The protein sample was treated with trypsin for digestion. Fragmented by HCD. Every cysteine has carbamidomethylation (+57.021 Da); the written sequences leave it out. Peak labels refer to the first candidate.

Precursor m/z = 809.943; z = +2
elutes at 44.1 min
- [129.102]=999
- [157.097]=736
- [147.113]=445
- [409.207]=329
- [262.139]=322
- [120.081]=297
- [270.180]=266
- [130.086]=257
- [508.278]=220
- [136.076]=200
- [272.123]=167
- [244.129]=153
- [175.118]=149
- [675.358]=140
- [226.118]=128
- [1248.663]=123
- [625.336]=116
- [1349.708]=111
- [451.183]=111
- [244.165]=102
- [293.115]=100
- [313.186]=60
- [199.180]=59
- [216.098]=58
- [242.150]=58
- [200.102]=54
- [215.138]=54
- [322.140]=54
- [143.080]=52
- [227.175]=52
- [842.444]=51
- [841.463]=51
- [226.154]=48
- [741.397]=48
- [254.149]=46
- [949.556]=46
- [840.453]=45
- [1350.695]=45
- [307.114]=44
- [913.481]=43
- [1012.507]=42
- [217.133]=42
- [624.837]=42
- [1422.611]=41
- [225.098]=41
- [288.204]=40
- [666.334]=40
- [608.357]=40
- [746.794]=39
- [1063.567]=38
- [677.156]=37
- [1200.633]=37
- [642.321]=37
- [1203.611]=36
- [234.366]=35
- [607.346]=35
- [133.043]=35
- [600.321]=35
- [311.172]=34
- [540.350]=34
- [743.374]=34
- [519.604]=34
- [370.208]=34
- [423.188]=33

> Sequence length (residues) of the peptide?
15 residues.

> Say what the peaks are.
{"120.08": "immonium F", "129.10": "a1", "130.09": "y1-NH3", "147.11": "y1", "157.10": "b1", "215.14": "LT internal", "216.10": "TGG internal", "244.13": "y2-H2O", "262.14": "y2", "270.18": "b2", "313.19": "NVV internal", "409.21": "y3", "508.28": "y4", "607.35": "y5", "624.84": "y12 2+", "675.36": "y13 2+", "913.48": "b9", "1063.57": "y9", "1248.66": "y12", "1349.71": "y13"}

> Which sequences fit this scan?
1. (+43.01)-ILTGGADKNVVVFDK: almost certain

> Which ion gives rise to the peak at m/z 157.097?
For m/z 157.097, the assignment is b1: the first residue (I), charge 1+.

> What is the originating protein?
Pre-mRNA-processing factor 19 (PRPF19, Q9UMS4), residues 237 to 251.

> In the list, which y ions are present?
y1, y2, y3, y4, y5, y9, y12 and y13.

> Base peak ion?
The annotation at m/z 129.102 is a1, which stands for the first residue (I), charge 1+, minus CO.